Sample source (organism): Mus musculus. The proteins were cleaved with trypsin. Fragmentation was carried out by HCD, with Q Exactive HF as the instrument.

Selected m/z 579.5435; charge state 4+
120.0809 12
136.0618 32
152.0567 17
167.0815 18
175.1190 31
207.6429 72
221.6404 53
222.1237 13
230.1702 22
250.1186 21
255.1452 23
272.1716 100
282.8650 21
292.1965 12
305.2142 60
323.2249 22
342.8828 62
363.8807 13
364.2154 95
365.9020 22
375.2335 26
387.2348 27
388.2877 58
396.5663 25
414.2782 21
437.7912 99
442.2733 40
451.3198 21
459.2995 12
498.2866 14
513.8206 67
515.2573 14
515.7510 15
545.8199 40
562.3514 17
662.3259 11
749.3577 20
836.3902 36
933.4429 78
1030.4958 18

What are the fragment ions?
y2 272.17, b2++ 437.79, y8 933.44, intact tag 305.21, b1++ 221.64, b4-H3PO4++ 545.82, b1 442.27, y7 836.39, y1 175.12, y2-NH3 255.15, a1 414.28, y6 749.36, y9 1030.50, y9++ 515.75, y4 515.26, Imm-F 120.08, b2+++ 292.20, y5 662.33

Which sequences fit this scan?
(+304.21)-HK(+304.21)M(+15.99)S(+79.97)PPPSSFNEPR
Confidence: secure